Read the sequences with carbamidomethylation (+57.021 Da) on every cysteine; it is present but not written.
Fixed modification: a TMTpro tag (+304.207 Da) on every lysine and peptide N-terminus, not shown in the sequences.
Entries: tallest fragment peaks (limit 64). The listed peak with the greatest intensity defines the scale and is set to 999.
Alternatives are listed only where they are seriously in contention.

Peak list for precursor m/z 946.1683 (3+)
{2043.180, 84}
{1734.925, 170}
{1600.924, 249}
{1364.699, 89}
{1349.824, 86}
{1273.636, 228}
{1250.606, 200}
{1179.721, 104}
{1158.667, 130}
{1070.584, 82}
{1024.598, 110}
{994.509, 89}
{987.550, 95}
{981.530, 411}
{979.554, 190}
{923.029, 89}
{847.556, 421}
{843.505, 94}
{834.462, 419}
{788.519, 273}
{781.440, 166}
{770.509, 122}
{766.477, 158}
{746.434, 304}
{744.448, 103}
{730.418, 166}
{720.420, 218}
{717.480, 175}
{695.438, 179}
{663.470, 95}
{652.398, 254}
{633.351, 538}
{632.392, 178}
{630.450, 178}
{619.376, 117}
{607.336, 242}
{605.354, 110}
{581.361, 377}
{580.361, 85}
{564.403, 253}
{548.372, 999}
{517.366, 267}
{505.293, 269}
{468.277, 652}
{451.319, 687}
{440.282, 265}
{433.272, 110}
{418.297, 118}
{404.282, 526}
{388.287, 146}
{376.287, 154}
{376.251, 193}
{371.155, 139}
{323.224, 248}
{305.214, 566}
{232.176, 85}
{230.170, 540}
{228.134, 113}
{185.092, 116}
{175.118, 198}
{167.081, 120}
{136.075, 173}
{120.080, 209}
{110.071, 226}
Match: STNINFYEISSDENAPSVIK [0.90]
PTMs: only the fixed ones | Elemental formula: C113[13C]14H200N26[15N]4O42 | Monoisotopic mass: 2835.4787 Da | Precursor error: +1.5 ppm | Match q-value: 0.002 | Measured neutral mass: 2835.483 Da | Residues the ladder does not order: S1-N3, Y7-E8, I9-A15, P16-S17
Ion assignments: 451.319 -> y1, 305.214 -> intact tag, 847.556 -> y5, 834.462 -> b5, 981.530 -> b6, 564.403 -> y2, 607.336 -> b3, 1273.636 -> b8, 720.420 -> b4, 120.080 -> immonium F, 136.075 -> immonium Y, 663.470 -> y3
Probable second peptide in the scan: VIDKDGIHNLENIAFPK [z=3] - 517.366 -> b2, 548.372 -> y2, 632.392 -> b3, 695.438 -> y3, 766.477 -> y4, 1179.721 -> b5, 1349.824 -> b7, 1600.924 -> b9

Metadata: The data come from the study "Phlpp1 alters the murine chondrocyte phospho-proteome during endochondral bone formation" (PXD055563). The sample under study is from Mus musculus. Sample details: material: chondrocytes; extract: total protein (unenriched); fraction: 02. Digestion protease: trypsin. Acquired on Orbitrap Fusion Lumos.